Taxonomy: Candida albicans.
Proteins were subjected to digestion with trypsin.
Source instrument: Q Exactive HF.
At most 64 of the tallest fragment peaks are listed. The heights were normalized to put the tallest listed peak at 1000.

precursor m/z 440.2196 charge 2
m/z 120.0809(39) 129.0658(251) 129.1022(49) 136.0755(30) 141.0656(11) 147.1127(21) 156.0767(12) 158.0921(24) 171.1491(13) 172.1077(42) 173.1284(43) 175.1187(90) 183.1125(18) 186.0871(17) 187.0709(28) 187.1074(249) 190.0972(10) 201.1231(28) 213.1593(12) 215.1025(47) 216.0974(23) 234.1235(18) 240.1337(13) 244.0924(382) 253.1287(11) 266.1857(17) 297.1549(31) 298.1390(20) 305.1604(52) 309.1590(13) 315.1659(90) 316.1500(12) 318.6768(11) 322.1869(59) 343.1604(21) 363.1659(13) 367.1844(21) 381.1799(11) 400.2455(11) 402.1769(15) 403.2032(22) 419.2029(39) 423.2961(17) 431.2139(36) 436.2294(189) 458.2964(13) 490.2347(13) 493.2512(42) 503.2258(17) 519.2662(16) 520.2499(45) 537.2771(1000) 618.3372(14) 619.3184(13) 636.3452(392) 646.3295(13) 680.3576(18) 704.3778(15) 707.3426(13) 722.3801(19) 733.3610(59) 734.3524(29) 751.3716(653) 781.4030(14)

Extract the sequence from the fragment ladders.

Precursor m/z 440.2196 at 2+ works out to 878.425 Da neutral mass.

The y ions, taken from the C-terminus, build up from water plus a proton (19.018):
y1 175.1187: +156.1009 = R
y2 322.1869: +147.0682 = F
y3 436.2294: +114.0425 = N
y4 537.2771: +101.0477 = T
y5 636.3452: +99.0681 = V
y6 751.3716: +115.0264 = D
What remains between the final y ion and the whole peptide (MH+)? 128.06 = a gap that may be Q, or A + G (this step gives no order)

b series (read from the N-terminus; start 1.007, a proton):
b? 129.0658: +128.0585 = a gap that may be Q, or A + G (this step gives no order)
b? 244.0924: +115.0266 = D
b? 343.1604: +99.0680 = V

From these steps alone: (128.0585 Da)DVTNFR.

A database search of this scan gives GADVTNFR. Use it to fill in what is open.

128.0585: GA, 128.059 by calculation
The peptide's calculated mass is 878.425 Da.

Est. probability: 99%
Ion assignments: {"175.12": "y_1+", "322.19": "y_2+", "436.23": "y_3+", "537.28": "y_4+", "636.35": "y_5+", "318.68": "y_5++", "751.37": "y_6+", "129.07": "b_2+", "244.09": "b_3+", "343.16": "b_4+", "158.09": "y_1-NH3+", "305.16": "y_2-NH3+", "419.20": "y_3-NH3+", "519.27": "y_4-H2O+", "520.25": "y_4-NH3+", "618.34": "y_5-H2O+", "619.32": "y_5-NH3+", "733.36": "y_6-H2O+", "734.35": "y_6-NH3+", "367.18": "y_6-H2O++", "216.10": "a_3+", "315.17": "a_4+", "431.21": "parent-H2O++", "173.13": "int VT-CO", "183.11": "int VT-H2O", "187.07": "int AD", "187.11": "int DV-CO", "201.12": "int VT", "215.10": "int DV", "298.14": "int DVT-H2O", "316.15": "int DVT", "363.17": "int TNF", "120.08": "immonium F"}